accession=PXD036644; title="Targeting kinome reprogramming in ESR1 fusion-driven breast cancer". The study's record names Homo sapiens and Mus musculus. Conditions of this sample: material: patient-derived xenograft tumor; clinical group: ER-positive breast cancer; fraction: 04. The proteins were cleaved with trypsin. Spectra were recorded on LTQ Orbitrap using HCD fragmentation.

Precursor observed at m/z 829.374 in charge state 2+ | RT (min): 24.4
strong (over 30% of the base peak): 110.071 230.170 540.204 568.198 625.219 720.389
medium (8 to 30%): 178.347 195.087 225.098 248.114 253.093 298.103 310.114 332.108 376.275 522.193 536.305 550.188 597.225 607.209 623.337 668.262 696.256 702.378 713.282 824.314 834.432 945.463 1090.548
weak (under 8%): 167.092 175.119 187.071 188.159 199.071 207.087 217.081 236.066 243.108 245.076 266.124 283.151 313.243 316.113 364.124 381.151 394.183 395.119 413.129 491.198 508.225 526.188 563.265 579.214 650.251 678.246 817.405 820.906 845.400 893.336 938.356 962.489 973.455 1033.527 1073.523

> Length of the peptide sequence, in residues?
13 residues in total.

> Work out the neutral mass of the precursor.
1656.733 Da, where the mass equals 2 times (m/z − 1.00728).

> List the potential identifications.
[Acetyl]-GSEDHGAQNPSC[Carbamidomethyl]K[TMT6plex]
Reliability: confident, 99%
Runners-up: none

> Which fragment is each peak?
* 720.389 = y4
* 110.071 = imm H
* 625.219 = b6
* 230.170 = intact tag
* 568.198 = b5
* 540.204 = a5
* 536.305 = y2
* 834.432 = y5
* 376.275 = y1
* 623.337 = y3
* 225.098 = internal DH-CO
* 696.256 = b7
* 195.087 = internal HG
* 253.093 = internal DH
* 1090.548 = y8
* 607.209 = b6-H2O
* 332.108 = internal SED
* 298.103 = b3-H2O
* 550.188 = b5-H2O
* 310.114 = internal DHG
* 945.463 = y6-NH3
* 824.314 = b8
* 668.262 = a7
* 702.378 = y4-H2O
* 597.225 = a6
* 817.405 = y5-NH3
* 266.124 = internal HGA
* 413.129 = b4-H2O
* 962.489 = y6
* 938.356 = b9
* 1033.527 = y7
* 394.183 = internal HGAQ
* 199.071 = internal SE-H2O
* 167.092 = internal HG-CO
* 381.151 = internal DHGA
* 678.246 = b7-H2O
* 187.071 = b2
* 217.081 = internal SE
* 1073.523 = y8-NH3
* 316.113 = b3
* 243.108 = internal QN
* 245.076 = internal ED